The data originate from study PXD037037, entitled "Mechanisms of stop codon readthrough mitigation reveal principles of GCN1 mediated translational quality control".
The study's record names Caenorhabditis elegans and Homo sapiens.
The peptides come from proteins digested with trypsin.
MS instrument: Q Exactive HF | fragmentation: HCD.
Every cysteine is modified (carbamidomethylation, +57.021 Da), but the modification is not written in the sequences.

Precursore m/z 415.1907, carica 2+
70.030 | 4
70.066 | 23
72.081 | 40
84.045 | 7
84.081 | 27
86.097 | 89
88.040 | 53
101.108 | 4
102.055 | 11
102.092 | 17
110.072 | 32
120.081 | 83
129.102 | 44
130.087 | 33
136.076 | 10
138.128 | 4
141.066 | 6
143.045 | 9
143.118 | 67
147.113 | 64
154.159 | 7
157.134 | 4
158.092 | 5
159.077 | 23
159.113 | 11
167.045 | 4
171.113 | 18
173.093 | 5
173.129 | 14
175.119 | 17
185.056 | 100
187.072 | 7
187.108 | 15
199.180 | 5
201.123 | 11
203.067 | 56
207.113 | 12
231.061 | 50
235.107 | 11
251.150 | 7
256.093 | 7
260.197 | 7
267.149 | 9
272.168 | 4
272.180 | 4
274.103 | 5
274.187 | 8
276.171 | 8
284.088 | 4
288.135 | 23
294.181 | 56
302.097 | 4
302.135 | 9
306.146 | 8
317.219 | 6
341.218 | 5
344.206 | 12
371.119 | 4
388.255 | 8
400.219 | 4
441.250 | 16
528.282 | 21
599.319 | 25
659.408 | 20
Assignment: DDASFFK (secure)
Modified residues: none
Explained intensity: 46%
Backbone bonds with an ion: 5 of 6
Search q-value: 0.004
Source protein: Fibrinogen C-terminal domain-containing protein (CELE_Y43C5A.2, Q9XXE9)
Protein positions: 18-24
Organism: Caenorhabditis elegans
Fragment ions: 84.081 = imm(K-NH3) | 88.040 = a1 | 101.108 = imm(K) | 120.081 = imm(F) | 129.102 = y1-H2O | 130.087 = y1-NH3 | 147.113 = y1 | 203.067 = a2 | 231.061 = b2 | 274.103 = a3 | 276.171 = y2-H2O | 284.088 = b3-H2O | 288.135 = internal-ASF-H2O | 294.181 = y2 | 302.097 = b3 | 306.146 = internal-ASF | 371.119 = b4-H2O | 441.250 = y3 | 528.282 = y4 | 599.319 = y5